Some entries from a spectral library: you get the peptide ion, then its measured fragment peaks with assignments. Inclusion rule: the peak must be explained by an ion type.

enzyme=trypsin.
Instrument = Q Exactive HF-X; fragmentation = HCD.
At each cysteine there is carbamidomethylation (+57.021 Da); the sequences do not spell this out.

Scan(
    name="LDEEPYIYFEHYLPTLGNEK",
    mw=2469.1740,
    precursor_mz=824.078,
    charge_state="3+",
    peak_mz=np.array([102.0567, 110.0730, 120.0827, 129.1044, 136.0775, 147.1147, 201.1262, 229.1215, 358.1658, 374.1248, 374.2114, 447.2260, 487.2108, 758.4151, 805.9075, 862.4484, 871.5005, 992.5107, 1034.5695, 1121.5632, 1171.6245]),
    RelativeIntensity=np.array([16, 16, 18, 19, 29, 17, 44, 93, 47, 26, 20, 26, 20, 66, 25, 19, 26, 100, 17, 16, 18]),
    label=["E immonium", "H immonium", "F immonium", "y1-H2O", "Y immonium", "y1", "a2", "b2", "b3", "internal-DEE", "internal-PYI", "y4", "b4", "y7", "y13++", "y14++", "y8", "y16++", "y9", "y18++", "y10"]
)
Confidence in the match: confident, 99%

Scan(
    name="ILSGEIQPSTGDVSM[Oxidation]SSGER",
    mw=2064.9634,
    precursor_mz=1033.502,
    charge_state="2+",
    peak_mz=np.array([175.1211, 199.1833, 227.1784, 242.1534, 243.1358, 274.1071, 300.1594, 314.2125, 361.1883, 387.1924, 472.2828, 482.2667, 500.2786, 585.3704, 595.3539, 613.3643, 663.2938, 713.4308, 718.3192, 723.4127, 724.4031, 741.4241, 769.3217, 868.3876, 1040.4448, 1141.4985, 1228.5264, 1261.5828, 1307.5614, 1325.5823, 1389.6377, 1436.6176, 1453.6454, 1566.7277]),
    RelativeIntensity=np.array([3, 7, 8, 8, 3, 16, 5, 3, 3, 28, 9, 9, 36, 6, 5, 15, 10, 4, 6, 5, 3, 21, 8, 7, 8, 4, 5, 27, 4, 100, 4, 8, 14, 5]),
    label=["y1", "a2", "b2", "internal-IQ", "internal-EI", "internal-SGE", "internal-GEI", "b3", "y3", "internal-LSGE", "a5", "b5-H2O", "b5", "a6", "b6-H2O", "b6", "y13++", "a7", "y14-H2O++", "b7-H2O", "b7-NH3", "b7", "y7", "y8", "y10", "y11", "y12", "y13-CH4SO", "y13-H2O", "y13", "y14-CH4SO", "y14-NH3", "y14", "y15"]
)
Confidence in the match: confident, 99%